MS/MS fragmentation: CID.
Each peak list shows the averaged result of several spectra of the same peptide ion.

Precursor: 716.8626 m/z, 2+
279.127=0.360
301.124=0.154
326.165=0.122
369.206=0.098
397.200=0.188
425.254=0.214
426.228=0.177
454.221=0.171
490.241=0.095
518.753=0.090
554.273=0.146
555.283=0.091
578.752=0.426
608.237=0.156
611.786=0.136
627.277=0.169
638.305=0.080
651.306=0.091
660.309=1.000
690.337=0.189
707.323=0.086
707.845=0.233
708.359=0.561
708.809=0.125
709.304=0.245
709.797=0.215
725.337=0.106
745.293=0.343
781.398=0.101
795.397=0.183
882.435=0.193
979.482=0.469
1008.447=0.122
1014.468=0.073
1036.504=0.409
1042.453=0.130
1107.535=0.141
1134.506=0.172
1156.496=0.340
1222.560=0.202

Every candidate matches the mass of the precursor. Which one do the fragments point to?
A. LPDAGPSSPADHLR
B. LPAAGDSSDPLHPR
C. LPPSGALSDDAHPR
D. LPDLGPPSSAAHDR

Option: A; peptide: LPDAGPSSPADHLR.

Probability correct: 99%
Explained peaks:
ion	m/z
y3+	425.254
y6+	708.359
y7+	795.397
y8+	882.435
y9+	979.482
y9++	490.241
y10+	1036.504
y10++	518.753
y11+	1107.535
y11++	554.273
y12+	1222.560
y12++	611.786
y13++	660.309
b3+	326.165
b4+	397.200
b5+	454.221
b7+	638.305
b8+	725.337
b11+	1008.447
y13-H2O++	651.306
b8-H2O+	707.323
a4+	369.206
a5+	426.228
parent-H2O++	707.845